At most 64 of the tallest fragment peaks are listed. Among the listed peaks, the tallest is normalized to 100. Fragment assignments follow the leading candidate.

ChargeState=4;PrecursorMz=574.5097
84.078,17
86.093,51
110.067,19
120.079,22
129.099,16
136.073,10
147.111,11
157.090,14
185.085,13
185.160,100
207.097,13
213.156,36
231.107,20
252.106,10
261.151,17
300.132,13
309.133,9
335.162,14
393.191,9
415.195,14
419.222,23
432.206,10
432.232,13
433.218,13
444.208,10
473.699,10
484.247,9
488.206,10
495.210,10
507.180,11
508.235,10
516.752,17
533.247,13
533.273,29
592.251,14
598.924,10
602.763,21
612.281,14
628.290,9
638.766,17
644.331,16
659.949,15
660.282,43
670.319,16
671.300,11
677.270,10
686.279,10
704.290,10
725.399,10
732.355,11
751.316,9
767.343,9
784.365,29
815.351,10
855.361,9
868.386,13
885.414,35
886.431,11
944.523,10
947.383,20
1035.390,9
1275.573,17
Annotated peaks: y1 +K (147.111) | y3 +GG (261.151) | y5 +GT (419.222) | y6 +N (533.273) | y7 +H (670.319) | y8 +N (784.365) | y9 +T (885.414) | y10++ +F (516.752) | y12++ +GD (602.763) | y8-NH3 (767.343) | y9-NH3 (868.386) | y10-NH3++ (508.235) | Imm-L/I (86.093) | Imm-F (120.079)
Proposed peptide: IIPQFM[Oxidation]C[Carbamidomethyl]QGGDFTNHNGTGGK
Confidence: 90%
Mods: oxidation on M6 and carbamidomethylation on C7; Chemical formula: C97H147N29O32S2; Calculated monoisotopic mass: 2294.0208 Da; Precursor error: -4.8 ppm; Bonds covered: 9 of 20; Taxon: Homo sapiens; Neutral mass: 2294.010 Da; Order not fixed by the main ion series: I1-G9, G10-D11, G17-T18

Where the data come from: The sample was prepared from Homo sapiens. Recorded for this sample: strain: induced pluripotent stem cell line 606A1, passage 46; material: cell lysate. The proteins were cleaved with trypsin. Analysis was carried out on TripleTOF 5600.